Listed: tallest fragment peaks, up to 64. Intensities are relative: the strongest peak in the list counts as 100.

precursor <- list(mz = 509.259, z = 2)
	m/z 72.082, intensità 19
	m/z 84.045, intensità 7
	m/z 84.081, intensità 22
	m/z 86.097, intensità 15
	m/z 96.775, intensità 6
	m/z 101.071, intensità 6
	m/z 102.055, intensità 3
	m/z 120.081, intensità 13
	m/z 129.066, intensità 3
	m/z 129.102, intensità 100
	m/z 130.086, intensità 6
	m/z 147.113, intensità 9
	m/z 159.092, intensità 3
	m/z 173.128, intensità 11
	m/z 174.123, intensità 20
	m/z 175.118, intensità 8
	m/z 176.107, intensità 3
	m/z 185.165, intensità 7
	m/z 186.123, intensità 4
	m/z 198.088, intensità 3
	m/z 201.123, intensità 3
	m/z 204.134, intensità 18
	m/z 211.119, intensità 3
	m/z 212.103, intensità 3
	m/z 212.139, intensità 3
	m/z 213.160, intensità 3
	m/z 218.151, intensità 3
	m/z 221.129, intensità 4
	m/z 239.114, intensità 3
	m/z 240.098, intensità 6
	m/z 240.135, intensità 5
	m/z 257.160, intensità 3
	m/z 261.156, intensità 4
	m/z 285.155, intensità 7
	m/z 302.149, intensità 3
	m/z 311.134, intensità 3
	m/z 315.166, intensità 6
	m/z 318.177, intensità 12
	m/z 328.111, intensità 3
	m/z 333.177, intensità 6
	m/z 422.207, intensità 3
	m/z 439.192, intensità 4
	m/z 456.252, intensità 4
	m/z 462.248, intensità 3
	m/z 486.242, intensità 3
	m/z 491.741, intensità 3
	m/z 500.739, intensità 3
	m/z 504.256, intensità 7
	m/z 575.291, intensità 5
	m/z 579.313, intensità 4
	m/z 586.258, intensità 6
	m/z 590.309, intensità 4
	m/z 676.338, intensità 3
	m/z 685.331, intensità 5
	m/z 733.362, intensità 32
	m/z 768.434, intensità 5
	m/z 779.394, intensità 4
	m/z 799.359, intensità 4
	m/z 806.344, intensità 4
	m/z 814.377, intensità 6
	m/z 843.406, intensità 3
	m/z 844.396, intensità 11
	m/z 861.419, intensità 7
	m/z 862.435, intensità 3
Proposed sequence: (cam)-VQGTAWGGGK (prob. 90%)
Theoretical neutral mass: 1016.5039 Da | Intensity explained: 59% | Bonds covered: 9 of 9 | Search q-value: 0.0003
Annotated peaks: 72.082: imm V; 84.045: imm Q-NH3; 84.081: imm K-NH3; 101.071: imm Q; 129.102: a_1; 130.086: y_1-NH3; 147.113: y_1; 159.092: imm W; 186.123: y_2-H2O; 204.134: y_2; 257.160: a_2; 261.156: y_3; 285.155: b_2; 318.177: y_4; 422.207: y_9-H2O++; 500.739: precursor-NH3++; 504.256: y_5; 575.291: y_6; 676.338: y_7; 733.362: y_8; 814.377: b_8; 843.406: y_9-H2O; 844.396: y_9-NH3; 861.419: y_9

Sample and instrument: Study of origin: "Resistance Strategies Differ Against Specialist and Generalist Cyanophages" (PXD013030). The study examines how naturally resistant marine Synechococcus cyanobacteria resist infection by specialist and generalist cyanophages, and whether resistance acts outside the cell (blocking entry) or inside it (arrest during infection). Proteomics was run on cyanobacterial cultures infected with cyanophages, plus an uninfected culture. The sample: organism: Synechococcus; treatment: cyanophage infection. Proteolytic enzyme: trypsin. Acquired on Q Exactive with HCD.